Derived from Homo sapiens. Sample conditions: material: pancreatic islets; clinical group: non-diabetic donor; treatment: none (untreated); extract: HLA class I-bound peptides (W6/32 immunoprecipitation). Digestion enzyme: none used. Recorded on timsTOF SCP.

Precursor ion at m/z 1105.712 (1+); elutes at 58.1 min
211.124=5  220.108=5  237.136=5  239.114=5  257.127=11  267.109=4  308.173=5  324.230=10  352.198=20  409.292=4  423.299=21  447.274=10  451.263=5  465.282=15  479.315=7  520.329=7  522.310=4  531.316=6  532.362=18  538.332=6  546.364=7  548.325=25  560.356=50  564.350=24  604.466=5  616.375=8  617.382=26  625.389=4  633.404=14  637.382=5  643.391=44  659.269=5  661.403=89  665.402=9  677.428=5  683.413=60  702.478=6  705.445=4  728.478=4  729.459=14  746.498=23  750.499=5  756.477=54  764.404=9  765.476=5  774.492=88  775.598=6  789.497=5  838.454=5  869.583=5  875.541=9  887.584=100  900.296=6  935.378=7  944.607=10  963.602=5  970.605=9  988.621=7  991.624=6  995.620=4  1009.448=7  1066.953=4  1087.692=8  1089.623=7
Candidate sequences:
1. LPLVHTLITV: secure
Modifications: none
Elemental formula: C53H92N12O13
Theoretical neutral mass: 1104.6907 Da
Intensity explained: 72%
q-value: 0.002
Protein: Cystic fibrosis transmembrane conductance regulator (CFTR, P13569)
Location: 935-944
Organism: Homo sapiens
Precursor neutral mass: 1104.705 Da
Residues whose order the peaks leave open: L1-L3
Marked peaks:
- y5, 546.36
- y6, 683.41
- b3, 324.23
- b4, 423.30
- b5, 560.36
- b6, 661.40
- b7, 774.49
- b8, 887.58
- b9, 988.62
- y6-H2O, 665.40
- b6-H2O, 643.39
- b7-H2O, 756.48
- b8-H2O, 869.58
- b9-H2O, 970.61
- a5, 532.36
- a6, 633.40
- a7, 746.50
- precursor-H2O, 1087.69
- HT-CO internal, 211.12
- VH internal, 237.14
- HT internal, 239.11
- HTL internal, 352.20
- PLVH internal, 447.27
- LVHT internal, 451.26
- HTLI internal, 465.28
- PLVHT internal, 548.33